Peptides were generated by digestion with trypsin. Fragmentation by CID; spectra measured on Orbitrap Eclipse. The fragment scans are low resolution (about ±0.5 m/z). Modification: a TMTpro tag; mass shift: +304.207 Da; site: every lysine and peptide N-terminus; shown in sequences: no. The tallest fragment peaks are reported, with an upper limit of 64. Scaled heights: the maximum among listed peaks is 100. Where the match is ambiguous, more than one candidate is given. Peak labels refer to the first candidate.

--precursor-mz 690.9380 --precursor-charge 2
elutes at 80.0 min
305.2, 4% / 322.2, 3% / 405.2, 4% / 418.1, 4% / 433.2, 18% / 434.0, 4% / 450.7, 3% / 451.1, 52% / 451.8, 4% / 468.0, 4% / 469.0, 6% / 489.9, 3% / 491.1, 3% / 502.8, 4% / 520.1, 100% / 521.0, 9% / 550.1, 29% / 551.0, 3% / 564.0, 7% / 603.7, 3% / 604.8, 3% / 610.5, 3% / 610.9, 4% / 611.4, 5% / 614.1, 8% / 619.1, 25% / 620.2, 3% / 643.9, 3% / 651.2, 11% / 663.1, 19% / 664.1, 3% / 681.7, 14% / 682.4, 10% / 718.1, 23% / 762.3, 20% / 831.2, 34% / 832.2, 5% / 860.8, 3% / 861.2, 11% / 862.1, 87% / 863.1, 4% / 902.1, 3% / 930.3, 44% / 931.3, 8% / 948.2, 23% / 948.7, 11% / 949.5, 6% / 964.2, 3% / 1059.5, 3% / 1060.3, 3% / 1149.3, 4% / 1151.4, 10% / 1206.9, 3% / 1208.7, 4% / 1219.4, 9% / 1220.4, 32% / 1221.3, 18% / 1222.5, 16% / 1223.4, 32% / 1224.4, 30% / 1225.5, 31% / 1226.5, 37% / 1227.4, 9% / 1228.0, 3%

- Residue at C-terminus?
  K = lysine.

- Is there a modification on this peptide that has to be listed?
  Nope.

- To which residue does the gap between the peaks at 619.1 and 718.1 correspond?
  The gap equals 99.0 and corresponds to valine (V), which has a residue mass of 99.1.

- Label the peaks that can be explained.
  451.1 (y1), 550.1 (y2), 663.1 (y3), 762.3 (y4), 948.2 (y6), 489.9 (b2), 619.1 (b3), 718.1 (b4), 831.2 (b5), 930.3 (b6), 405.2 (a1), 433.2 (b1 or y1-H2O), 681.7 (prec-H2O²⁺), 551.0 (y2+i), 620.2 (b3+i), 664.1 (y3+i), 832.2 (b5+i), 931.3 (b6+i)

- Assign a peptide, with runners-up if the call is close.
  QGEVLVK - 0.95

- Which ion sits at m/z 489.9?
  The ion observed at m/z 489.9 is b2. It represents the first 2 residues (QG), charge 1+.

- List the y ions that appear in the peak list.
  y1, y2, y3, y4 and y6.

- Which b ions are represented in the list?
  b2, b3, b4, b5 and b6.